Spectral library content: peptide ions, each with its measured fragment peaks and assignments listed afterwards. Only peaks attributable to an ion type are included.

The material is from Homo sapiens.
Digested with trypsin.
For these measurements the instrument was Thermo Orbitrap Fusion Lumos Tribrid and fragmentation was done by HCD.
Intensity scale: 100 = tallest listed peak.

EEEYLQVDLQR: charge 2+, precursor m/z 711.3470
102.055 33 a1
112.087 11 R-NH3 immonium
136.075 80 Y immonium
175.119 38 y1
231.097 29 a2
241.081 67 b2-H2O
259.092 32 b2
293.112 18 int(EY)
370.125 43 b3-H2O
388.139 21 b3
416.261 48 y3
531.289 51 y4
630.361 49 y5
741.392 34 y6-NH3
758.414 100 y6
871.497 66 y7
1034.556 27 y8
ID confidence: 0.99

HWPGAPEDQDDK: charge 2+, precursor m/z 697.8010
110.071 40 H immonium
129.102 19 y1-H2O
130.086 7 y1-NH3
147.113 32 y1
159.091 25 W immonium
226.117 11 int(PGA)
262.140 13 y2
296.151 100 a2
324.145 75 b2
342.129 14 int(PED)
377.167 7 y3
470.187 8 int(PEDQ)
488.202 10 y4-NH3
505.222 18 y4
567.238 14 b10^2+
585.217 14 int(PEDQD)
620.255 9 y5
700.244 12 int(PEDQDD)
846.350 48 y7
1071.467 36 y10
ID confidence: 0.99